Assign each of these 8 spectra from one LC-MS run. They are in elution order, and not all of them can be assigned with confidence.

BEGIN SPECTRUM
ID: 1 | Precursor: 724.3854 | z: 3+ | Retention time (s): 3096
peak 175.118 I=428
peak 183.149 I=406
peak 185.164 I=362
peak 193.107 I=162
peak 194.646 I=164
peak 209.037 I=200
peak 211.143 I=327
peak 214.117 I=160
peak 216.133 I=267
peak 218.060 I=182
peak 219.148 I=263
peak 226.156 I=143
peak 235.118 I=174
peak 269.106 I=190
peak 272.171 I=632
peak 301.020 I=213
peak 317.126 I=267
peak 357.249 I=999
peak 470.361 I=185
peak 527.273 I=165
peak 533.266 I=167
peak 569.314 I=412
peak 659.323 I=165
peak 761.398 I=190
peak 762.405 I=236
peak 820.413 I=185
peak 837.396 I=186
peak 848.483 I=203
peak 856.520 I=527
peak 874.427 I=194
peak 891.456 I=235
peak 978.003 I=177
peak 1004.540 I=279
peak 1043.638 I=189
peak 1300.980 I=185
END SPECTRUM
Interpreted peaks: 357.249 -> y3; 762.405 -> y6; 891.456 -> y7; 1004.540 -> y8; 216.133 -> b2; 761.398 -> b14²⁺; 874.427 -> y7-NH3; 317.126 -> GC(cam)V internal
Top candidate: SKGC(cam)VLVHNGIIENYQPLK at M+2
Certainty: favoured, 65%
Not ruled out: SKGC(cam)VLVHN(deam)GIIENYQPLK at M+1 (outside chance, 25%)
Source protein: Glutamine--fructose-6-phosphate aminotransferase [isomerizing] (glmS, A0A0K2GGT3) | Location: 90-108 | Species: Nitrospira moscoviensis

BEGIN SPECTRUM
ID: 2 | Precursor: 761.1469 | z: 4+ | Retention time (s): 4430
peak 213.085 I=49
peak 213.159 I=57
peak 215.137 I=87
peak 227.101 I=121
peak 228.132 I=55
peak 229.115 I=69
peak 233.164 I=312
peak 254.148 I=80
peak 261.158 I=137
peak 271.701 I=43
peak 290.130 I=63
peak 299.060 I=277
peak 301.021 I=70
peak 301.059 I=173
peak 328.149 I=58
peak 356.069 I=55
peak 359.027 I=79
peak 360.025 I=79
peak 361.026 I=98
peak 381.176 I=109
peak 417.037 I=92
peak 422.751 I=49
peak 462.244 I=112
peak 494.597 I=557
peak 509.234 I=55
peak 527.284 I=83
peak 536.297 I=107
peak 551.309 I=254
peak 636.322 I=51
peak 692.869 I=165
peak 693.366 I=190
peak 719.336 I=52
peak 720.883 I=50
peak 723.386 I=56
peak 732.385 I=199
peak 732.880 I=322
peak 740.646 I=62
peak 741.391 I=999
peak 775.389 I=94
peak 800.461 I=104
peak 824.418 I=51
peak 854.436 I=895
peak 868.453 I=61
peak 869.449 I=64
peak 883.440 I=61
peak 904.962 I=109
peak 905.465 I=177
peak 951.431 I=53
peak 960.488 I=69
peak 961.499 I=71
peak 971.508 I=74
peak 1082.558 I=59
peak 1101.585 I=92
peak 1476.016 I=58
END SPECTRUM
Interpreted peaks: 551.309 -> y11²⁺; 692.869 -> y14²⁺; 462.244 -> y14³⁺; 741.391 -> y15²⁺; 494.597 -> y15³⁺; 854.436 -> y17²⁺; 904.962 -> y18²⁺; 961.499 -> y19²⁺; 261.158 -> b2; 775.389 -> b8; 732.385 -> y15-H2O²⁺; 732.880 -> y15-NH3²⁺; 971.508 -> b10-H2O; 233.164 -> a2; 215.137 -> LT internal; 227.101 -> PE internal; 328.149 -> TPE internal; 381.176 -> PPAD internal; 693.366 -> y14²⁺ M+1; 905.465 -> y18²⁺ M+1
Top candidate: FLADGLTGLTELTPEPPADGSSASGKPVRR at M+2
Certainty: probable, 90%
Calculated monoisotopic mass: 3038.5673 Da | Source protein: Uncharacterized protein (NITMOv2_3826, A0A0K2GGX9) | Location: 267-296 | Species: Nitrospira moscoviensis

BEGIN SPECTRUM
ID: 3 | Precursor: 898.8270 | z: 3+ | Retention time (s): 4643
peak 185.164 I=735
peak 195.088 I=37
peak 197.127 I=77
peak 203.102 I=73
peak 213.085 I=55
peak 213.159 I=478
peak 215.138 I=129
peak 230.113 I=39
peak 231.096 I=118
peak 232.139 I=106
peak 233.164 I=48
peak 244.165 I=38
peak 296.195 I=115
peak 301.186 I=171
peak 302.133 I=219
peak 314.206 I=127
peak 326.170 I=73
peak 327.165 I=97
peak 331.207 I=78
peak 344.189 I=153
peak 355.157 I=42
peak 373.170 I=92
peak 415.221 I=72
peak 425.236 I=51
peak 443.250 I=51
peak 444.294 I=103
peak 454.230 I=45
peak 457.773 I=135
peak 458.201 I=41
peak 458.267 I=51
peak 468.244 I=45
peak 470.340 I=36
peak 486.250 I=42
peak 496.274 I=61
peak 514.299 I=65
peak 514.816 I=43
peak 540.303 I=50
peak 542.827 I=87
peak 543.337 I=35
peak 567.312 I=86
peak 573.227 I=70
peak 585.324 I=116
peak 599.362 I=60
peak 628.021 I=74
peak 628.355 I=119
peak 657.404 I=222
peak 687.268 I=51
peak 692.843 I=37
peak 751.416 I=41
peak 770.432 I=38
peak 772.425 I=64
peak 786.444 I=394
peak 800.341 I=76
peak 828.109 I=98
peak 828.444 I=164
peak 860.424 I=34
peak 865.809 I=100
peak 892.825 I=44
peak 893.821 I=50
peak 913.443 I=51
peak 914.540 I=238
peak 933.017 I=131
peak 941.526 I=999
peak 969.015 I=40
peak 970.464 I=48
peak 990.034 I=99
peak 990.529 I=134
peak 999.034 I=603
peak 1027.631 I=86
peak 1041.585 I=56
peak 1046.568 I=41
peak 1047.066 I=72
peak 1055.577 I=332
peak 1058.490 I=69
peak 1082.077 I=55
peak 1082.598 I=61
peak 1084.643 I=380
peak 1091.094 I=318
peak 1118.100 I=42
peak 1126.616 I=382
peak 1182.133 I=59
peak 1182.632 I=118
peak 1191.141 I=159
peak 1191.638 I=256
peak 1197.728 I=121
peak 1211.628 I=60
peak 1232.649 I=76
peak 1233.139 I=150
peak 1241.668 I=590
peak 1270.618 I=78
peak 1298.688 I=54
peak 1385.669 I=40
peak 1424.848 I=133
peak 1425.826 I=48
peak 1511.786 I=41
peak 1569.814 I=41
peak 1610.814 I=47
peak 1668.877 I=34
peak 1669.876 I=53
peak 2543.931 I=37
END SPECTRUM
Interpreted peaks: 232.139 -> y2; 331.207 -> y3; 444.294 -> y4; 657.404 -> y6; 786.444 -> y7; 914.540 -> y8; 457.773 -> y8²⁺; 1027.631 -> y9; 1084.643 -> y10; 542.827 -> y10²⁺; 1197.728 -> y11; 599.362 -> y11²⁺; 1424.848 -> y13; 770.432 -> y14²⁺; 941.526 -> y17²⁺; 999.034 -> y18²⁺; 1055.577 -> y19²⁺; 1091.094 -> y20²⁺; 1126.616 -> y21²⁺; 1191.141 -> y22²⁺; 1241.668 -> y23²⁺; 828.109 -> y23³⁺; 865.809 -> y24³⁺; 213.159 -> b2; 314.206 -> b3; 443.250 -> b4; 585.324 -> b6; 1270.618 -> b12; 692.843 -> b13²⁺; 1610.814 -> b15; 1182.632 -> b22²⁺; 933.017 -> y17-NH3²⁺; 990.034 -> y18-H2O²⁺; 990.529 -> y18-NH3²⁺; 1046.568 -> y19-H2O²⁺; 1047.066 -> y19-NH3²⁺; 1082.077 -> y20-H2O²⁺; 1082.598 -> y20-NH3²⁺; 1118.100 -> y21-NH3²⁺; 1182.133 -> y22-H2O²⁺; 1232.649 -> y23-H2O²⁺; 1233.139 -> y23-NH3²⁺; 296.195 -> b3-H2O; 425.236 -> b4-H2O; 496.274 -> b5-H2O; 567.312 -> b6-H2O; 185.164 -> a2; 892.825 -> precursor-H2O³⁺; 197.127 -> LT-H2O internal; 203.102 -> TE-CO internal; 213.085 -> TE-H2O internal; 215.138 -> LT internal; 231.096 -> TE internal; 302.133 -> TEA internal; 373.170 -> TEAA internal; 828.444 -> y23³⁺ M+1; 1191.638 -> y22²⁺ M+1
Top candidate: VLTEAAIN(deam)GREDNLLGLKENVIVGR
Certainty: secure, 99%
Calculated monoisotopic mass: 2693.4712 Da | Precursor error: -4.5 ppm | Source protein: DNA-directed RNA polymerase subunit beta' (rpoC, A0A0K2G9J9) | Location: 1320-1344 | Species: Nitrospira moscoviensis

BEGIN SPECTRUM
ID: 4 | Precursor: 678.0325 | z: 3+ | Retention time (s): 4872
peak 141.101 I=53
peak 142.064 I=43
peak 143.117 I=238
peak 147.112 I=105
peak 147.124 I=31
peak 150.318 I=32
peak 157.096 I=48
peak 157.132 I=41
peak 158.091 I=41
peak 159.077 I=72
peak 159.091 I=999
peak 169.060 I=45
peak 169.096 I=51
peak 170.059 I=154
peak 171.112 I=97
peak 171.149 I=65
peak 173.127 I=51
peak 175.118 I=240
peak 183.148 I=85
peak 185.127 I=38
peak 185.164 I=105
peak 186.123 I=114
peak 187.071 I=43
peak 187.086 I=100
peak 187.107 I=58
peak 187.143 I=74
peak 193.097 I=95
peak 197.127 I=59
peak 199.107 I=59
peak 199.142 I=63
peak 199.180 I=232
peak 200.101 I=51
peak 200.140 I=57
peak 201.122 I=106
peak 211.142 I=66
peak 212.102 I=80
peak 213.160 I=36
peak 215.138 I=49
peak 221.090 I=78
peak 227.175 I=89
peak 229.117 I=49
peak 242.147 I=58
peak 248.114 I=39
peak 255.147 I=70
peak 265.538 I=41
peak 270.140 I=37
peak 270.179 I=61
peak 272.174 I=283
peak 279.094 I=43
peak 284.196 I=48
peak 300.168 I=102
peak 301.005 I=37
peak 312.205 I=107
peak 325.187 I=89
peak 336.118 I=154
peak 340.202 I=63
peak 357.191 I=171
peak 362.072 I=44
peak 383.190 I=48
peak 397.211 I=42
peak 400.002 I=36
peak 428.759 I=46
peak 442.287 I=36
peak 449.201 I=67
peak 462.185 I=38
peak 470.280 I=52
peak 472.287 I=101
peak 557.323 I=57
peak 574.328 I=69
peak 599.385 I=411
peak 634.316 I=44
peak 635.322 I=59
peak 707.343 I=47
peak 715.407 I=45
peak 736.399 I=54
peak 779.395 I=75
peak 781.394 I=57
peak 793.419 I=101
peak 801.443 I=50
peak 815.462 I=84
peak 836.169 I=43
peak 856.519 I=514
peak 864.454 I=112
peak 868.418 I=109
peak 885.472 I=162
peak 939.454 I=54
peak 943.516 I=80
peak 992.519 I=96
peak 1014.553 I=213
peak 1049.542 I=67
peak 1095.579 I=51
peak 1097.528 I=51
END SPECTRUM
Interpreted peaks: 147.112 -> y1; 599.385 -> y5; 815.462 -> y7; 943.516 -> y8; 1014.553 -> y9; 171.112 -> b2; 357.191 -> b3; 143.117 -> a2; 284.196 -> IIG internal; 325.187 -> PNL internal; 336.118 -> GYD internal; 449.201 -> IGYD internal; 159.091 -> imm W
Top candidate: GLWIIGYDVAQTDPNLKK at M+1
Certainty: secure, 99%
Calculated monoisotopic mass: 2030.0837 Da | Source protein: Formate dehydrogenase, alpha subunit (fdsA, A0A0K2GHV6) | Location: 607-624 | Species: Nitrospira moscoviensis

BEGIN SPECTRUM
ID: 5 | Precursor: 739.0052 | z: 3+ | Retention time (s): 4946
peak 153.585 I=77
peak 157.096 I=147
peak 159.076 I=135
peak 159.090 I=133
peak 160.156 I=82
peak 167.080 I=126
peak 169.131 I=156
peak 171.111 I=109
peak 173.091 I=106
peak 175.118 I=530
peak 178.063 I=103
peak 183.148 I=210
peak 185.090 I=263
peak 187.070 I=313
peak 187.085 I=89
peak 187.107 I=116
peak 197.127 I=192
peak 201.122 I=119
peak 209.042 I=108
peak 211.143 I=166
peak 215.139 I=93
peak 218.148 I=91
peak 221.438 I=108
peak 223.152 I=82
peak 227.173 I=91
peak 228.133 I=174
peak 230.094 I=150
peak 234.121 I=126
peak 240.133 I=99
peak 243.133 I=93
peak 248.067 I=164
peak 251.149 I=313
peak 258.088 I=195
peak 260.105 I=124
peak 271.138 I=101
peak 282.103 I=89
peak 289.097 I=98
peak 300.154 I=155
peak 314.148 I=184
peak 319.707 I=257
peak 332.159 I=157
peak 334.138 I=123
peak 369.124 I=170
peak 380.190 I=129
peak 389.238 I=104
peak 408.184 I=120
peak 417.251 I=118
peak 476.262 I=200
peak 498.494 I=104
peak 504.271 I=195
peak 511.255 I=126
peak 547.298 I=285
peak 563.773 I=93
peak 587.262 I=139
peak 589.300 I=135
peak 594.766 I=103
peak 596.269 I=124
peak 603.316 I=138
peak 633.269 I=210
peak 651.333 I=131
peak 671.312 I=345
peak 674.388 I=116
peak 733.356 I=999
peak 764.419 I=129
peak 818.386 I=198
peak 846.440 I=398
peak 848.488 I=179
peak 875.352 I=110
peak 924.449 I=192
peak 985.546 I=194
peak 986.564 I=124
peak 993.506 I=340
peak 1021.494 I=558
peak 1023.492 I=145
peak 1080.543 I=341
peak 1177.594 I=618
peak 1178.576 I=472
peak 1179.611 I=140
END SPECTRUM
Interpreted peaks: 389.238 -> y3; 504.271 -> y4; 651.333 -> y5; 764.419 -> y6; 924.449 -> y7; 1021.494 -> y8; 511.255 -> y8²⁺; 251.149 -> b2; 380.190 -> b3; 671.312 -> b6; 818.386 -> b7; 223.152 -> a2
Top candidate: LHESFGFSC(cam)QPC(cam)LFDLEK at M+1
Certainty: secure, 98%
Calculated monoisotopic mass: 2212.9922 Da | Source protein: Uncharacterized protein (NITMOv2_3622, A0A0K2GGQ1) | Location: 488-505 | Species: Nitrospira moscoviensis

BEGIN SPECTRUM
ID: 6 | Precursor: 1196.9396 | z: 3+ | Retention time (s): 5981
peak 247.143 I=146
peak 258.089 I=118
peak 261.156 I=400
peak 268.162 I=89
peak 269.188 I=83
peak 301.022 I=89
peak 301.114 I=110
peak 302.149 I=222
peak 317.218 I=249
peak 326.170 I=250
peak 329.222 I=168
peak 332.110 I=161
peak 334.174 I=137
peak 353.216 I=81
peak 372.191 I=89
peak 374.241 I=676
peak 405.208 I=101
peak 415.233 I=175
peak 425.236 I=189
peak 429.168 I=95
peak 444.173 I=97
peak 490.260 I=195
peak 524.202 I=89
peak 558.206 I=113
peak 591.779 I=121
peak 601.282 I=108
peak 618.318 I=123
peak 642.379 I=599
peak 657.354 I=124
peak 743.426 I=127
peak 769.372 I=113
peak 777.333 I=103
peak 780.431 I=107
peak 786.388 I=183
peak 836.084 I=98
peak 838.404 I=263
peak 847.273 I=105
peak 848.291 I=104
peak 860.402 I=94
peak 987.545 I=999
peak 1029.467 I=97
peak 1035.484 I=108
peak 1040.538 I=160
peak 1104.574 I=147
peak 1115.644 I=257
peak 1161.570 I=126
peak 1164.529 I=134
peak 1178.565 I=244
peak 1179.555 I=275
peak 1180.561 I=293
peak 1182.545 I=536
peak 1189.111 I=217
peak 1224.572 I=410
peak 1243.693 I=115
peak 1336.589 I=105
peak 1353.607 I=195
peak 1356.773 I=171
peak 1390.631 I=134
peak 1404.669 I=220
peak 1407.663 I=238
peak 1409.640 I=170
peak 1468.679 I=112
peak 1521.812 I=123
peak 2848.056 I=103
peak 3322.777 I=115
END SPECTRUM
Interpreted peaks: 317.218 -> y3; 642.379 -> y6; 743.426 -> y7; 987.545 -> y9; 1115.644 -> y10; 1243.693 -> y11; 1356.773 -> y12; 1040.538 -> y19²⁺; 1104.574 -> y21²⁺; 374.241 -> b3; 780.431 -> b7; 301.114 -> GAGD internal; 326.170 -> PEV internal; 332.110 -> TDD internal; 334.174 -> FVS internal; 405.208 -> YLQ internal; 425.236 -> PEVV internal
Top candidate: LLFVSGYTDDVGLGAGDQ(deam)ASTYLQKPFTPEVVAK at M+1
Certainty: uncertain, 55%
Not ruled out: LLFVSGYTDDVGLGAGDQASTYLQKPFTPEVVAK at M+2 (outside chance, 30%)
Source protein: histidine kinase (NITMOv2_0153, A0A0K2G6M1) | Location: 478-511 | Species: Nitrospira moscoviensis

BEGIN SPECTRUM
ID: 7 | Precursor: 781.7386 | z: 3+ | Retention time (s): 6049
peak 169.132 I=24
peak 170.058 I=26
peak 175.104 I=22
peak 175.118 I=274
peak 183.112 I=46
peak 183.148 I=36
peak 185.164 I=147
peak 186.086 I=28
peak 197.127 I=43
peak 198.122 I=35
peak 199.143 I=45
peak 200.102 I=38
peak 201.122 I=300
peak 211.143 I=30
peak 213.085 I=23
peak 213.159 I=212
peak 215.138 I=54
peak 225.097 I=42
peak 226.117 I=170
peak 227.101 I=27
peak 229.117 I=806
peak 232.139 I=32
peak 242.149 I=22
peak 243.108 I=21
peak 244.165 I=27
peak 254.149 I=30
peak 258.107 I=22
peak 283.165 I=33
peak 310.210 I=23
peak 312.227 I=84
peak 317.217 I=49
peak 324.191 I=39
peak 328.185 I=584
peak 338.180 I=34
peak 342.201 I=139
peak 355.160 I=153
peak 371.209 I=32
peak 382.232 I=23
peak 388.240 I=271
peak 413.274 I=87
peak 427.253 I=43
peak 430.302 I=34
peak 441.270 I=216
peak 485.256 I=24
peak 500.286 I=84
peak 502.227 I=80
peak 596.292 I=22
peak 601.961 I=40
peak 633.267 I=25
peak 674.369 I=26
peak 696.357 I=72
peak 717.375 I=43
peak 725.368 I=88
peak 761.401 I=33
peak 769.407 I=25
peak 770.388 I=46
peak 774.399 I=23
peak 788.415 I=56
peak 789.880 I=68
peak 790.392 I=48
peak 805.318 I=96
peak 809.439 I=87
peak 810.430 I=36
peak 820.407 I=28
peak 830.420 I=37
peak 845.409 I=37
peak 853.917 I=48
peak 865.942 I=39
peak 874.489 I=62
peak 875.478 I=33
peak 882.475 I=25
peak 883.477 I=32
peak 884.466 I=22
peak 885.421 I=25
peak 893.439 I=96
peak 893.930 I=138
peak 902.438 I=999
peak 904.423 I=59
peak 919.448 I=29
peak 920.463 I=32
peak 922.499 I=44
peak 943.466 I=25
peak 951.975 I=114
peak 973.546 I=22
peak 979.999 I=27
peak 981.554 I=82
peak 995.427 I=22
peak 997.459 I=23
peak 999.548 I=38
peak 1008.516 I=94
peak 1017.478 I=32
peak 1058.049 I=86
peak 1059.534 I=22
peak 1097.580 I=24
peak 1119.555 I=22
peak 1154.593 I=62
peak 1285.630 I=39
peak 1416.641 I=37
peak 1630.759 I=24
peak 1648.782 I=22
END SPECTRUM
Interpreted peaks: 175.118 -> y1; 388.240 -> y3; 500.286 -> y9²⁺; 725.368 -> y13²⁺; 789.880 -> y14²⁺; 853.917 -> y15²⁺; 902.438 -> y16²⁺; 951.975 -> y17²⁺; 1008.516 -> y18²⁺; 1058.049 -> y19²⁺; 229.117 -> b2; 328.185 -> b3; 441.270 -> b4; 371.209 -> y3-NH3; 485.256 -> y4-H2O; 770.388 -> y7-NH3; 883.477 -> y8-NH3; 1285.630 -> y12-NH3; 893.439 -> y16-H2O²⁺; 893.930 -> y16-NH3²⁺; 943.466 -> y17-NH3²⁺; 1154.593 -> b10-H2O; 201.122 -> a2; 413.274 -> a4; 169.132 -> VP-CO internal; 185.164 -> VL-CO internal; 197.127 -> VP internal; 198.122 -> PQ-CO internal; 213.159 -> VL internal; 226.117 -> PQ internal; 258.107 -> QE internal; 310.210 -> LVP internal; 312.227 -> VLV internal; 324.191 -> EVL-H2O internal; 342.201 -> EVL internal; 355.160 -> PQE internal; 502.227 -> PQEF internal; 633.267 -> PQEFM internal
Top candidate: VEVLVPQEFMGDVIGNLN(deam)GRR
Certainty: probable, 85%
Not ruled out: VEVLVPQEFMGDVIGN(deam)LNGRR (outside chance, 10%)
Calculated monoisotopic mass: 2342.2053 Da | Precursor error: -4.8 ppm | Source protein: Elongation factor G (fusA, A0A0K2G9I2) | Location: 607-627 | Species: Nitrospira moscoviensis

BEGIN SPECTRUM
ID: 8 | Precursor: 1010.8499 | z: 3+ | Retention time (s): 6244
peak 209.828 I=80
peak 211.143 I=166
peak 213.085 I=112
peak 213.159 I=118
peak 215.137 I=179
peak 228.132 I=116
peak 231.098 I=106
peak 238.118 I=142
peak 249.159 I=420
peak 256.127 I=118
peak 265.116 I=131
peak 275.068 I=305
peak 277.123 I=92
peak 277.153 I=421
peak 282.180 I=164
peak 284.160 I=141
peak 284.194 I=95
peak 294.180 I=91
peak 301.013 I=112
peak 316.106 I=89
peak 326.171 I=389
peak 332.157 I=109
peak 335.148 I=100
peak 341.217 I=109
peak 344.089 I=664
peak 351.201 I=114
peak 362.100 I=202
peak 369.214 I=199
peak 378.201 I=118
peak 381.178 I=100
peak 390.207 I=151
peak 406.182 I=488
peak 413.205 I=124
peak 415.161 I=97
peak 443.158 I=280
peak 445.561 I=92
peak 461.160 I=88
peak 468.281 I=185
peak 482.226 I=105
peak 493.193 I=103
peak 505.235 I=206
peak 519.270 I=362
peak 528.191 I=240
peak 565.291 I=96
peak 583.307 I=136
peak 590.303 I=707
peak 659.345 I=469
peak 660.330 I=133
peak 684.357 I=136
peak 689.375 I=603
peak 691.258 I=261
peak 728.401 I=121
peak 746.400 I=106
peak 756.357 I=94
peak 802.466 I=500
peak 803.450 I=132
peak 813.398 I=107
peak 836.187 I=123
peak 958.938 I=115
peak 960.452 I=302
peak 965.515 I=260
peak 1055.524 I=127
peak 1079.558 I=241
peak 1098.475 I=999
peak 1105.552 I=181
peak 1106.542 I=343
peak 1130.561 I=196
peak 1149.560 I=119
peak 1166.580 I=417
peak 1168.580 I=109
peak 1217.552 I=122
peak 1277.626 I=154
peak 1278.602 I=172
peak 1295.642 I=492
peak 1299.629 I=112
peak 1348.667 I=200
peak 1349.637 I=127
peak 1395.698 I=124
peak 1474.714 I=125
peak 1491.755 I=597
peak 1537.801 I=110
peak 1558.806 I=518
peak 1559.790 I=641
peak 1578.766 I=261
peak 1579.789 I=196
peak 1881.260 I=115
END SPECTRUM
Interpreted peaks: 335.148 -> y2; 406.182 -> y3; 519.270 -> y4; 590.303 -> y5; 689.375 -> y6; 802.466 -> y7; 965.515 -> y8; 1079.558 -> y9; 1166.580 -> y10; 1295.642 -> y11; 1491.755 -> y13; 1578.766 -> y14; 1277.626 -> y23²⁺; 277.153 -> b2; 378.201 -> b3; 746.400 -> b7; 1537.801 -> b14; 1149.560 -> y10-NH3; 1278.602 -> y11-NH3; 1474.714 -> y13-NH3; 728.401 -> b7-H2O; 249.159 -> a2; 238.118 -> TPG-H2O internal; 256.127 -> TPG internal; 284.160 -> SPV internal; 284.194 -> LVA internal; 326.171 -> PVE internal; 369.214 -> PGTL internal; 468.281 -> PGTLV internal; 493.193 -> DTEF internal; 583.307 -> PGTLVD internal
Top candidate: LYTPGTLVDTEFLSPVESNYLVALAC(cam)R at M+2
Certainty: secure, 99%
Calculated monoisotopic mass: 3027.5263 Da | Source protein: DNA mismatch repair protein MutS (mutS, A0A0K2GIR2) | Location: 109-135 | Species: Nitrospira moscoviensis

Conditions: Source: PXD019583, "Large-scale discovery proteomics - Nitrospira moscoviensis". The sample was prepared from Nitrospira moscoviensis. The sample: run type: fraction series; strain: M-1; genome: NZ_CP011801.1; material: cells; medium: NOB mineral salts medium with nitrite; setting: membrane bioreactor, steady state; extract: soluble protein fraction, high pH reversed-phase fractionated; fraction: high pH fraction 6. Protein cleavage by trypsin. Tandem mass spectra were obtained on Q Exactive.